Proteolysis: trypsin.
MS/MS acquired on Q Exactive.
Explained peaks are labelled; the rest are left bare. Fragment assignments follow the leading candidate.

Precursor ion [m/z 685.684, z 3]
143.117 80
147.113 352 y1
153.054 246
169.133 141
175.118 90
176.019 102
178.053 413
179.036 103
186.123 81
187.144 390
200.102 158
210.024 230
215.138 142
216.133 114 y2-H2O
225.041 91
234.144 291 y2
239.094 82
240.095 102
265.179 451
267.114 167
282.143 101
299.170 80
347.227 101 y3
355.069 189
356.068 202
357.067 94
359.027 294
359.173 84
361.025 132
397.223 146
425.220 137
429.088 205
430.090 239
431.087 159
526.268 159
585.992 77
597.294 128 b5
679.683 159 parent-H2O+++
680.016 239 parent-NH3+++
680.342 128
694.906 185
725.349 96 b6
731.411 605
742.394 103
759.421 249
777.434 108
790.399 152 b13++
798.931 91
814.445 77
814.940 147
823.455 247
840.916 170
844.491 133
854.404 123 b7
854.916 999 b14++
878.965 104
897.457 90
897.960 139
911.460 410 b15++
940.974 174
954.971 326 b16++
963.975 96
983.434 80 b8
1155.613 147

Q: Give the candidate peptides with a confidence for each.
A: [-17.0265]-QSRLEQEEQQRLAELSK
P(correct): 0.99

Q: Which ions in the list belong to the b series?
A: b5, b6, b7, b8, b13, b14, b15 and b16.

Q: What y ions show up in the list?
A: y1, y2 and y3.